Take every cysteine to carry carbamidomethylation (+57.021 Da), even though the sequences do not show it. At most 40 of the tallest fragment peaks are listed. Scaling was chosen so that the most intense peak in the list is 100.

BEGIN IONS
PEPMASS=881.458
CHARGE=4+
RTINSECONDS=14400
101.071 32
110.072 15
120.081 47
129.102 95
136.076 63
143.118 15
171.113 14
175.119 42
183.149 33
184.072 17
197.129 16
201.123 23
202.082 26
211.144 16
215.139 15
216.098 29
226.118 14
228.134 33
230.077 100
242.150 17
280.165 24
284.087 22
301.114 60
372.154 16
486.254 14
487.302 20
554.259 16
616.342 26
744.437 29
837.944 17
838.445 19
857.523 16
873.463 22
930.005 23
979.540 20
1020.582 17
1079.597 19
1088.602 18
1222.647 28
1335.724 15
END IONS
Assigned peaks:
m/z 101.07: imm(Q)
m/z 136.08: imm(Y)
m/z 143.12: VA-CO internal
m/z 171.11: VA internal
m/z 175.12: y1
m/z 201.12: LS internal
m/z 202.08: a2
m/z 216.10: SQ internal
m/z 228.13: GVA internal
m/z 230.08: b2
m/z 242.15: IQ internal
m/z 284.09: b3-NH3
m/z 301.11: b3
m/z 486.25: LDKE internal
m/z 487.30: y4
m/z 616.34: y5
m/z 744.44: y6
m/z 857.52: y7
m/z 1020.58: y8
m/z 1079.60: y18-NH3 2+
m/z 1222.65: y10
m/z 1335.72: y11
Best candidate: NDASQQTNYGVAVLDKEIIQLSDYLKEALQR (good)
Modifications: none; Calculated mass: 3521.8002 Da; Share of listed intensity explained: 60%; Backbone bonds with an ion: 10 of 30; Protein match: TRAF3-interacting JNK-activating modulator (TRAF3IP3, Q9Y228); Residues: 177-207; Protein's organism: Homo sapiens; Order taken from the database: N1-D2, S4-Q20, S22-D23, A28-Q30

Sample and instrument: Material from Homo sapiens was analysed. Recorded for this sample: material: peripheral blood mononuclear cells; treatment: inflammatory stimulation; extract: nuclear proteins; method: Q Exactive LC-MS/MS. Cleavage enzyme: trypsin. Note that fragmentation was by HCD.